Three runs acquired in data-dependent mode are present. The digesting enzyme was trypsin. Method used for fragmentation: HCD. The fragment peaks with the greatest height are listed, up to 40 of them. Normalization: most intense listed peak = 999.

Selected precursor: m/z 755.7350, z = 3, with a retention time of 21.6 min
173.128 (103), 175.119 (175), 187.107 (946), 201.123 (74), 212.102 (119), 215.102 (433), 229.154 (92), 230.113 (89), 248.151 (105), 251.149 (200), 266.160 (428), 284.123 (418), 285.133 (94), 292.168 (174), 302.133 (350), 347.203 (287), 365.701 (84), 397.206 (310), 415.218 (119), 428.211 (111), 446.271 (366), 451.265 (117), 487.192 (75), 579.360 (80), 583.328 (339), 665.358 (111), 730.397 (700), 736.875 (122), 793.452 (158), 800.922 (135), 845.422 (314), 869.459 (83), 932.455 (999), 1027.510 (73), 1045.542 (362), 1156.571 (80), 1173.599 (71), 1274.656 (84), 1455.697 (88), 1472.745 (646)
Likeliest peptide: DVSLLHKPTTQISDFHVATR
Probability correct: 0.99
Not ruled out: none close
Modified residues: none
Formula: C100H161N29O31
Error: -3.6 ppm
Stretches of unproven order: D1-V2, P8-T10, A18-T19
Ion assignments:
- 932.455: y8
- 187.107: a2
- 730.397: y6
- 1472.745: y13
- 215.102: b2
- 266.160: HK internal
- 284.123: b3-H2O
- 446.271: y4
- 1045.542: y9
- 302.133: b3
- 583.328: y5
- 845.422: y7
- 397.206: b4-H2O
- 347.203: y3
- 251.149: LH internal
- 175.119: y1
- 292.168: y5++
- 793.452: b7
- 800.922: y14++
- 736.875: y13++
- 415.218: b4
- 212.102: TQ-H2O internal
- 451.265: SLLH internal
- 428.211: PTTQ internal
- 665.358: b6
- 173.128: SL-CO internal
- 285.133: FH internal
- 230.113: TQ internal
- 365.701: y6++
- 869.459: y15++
- 1156.571: y10-NH3
- 487.192: SDFH internal
- 201.123: SL internal
- 1173.599: y10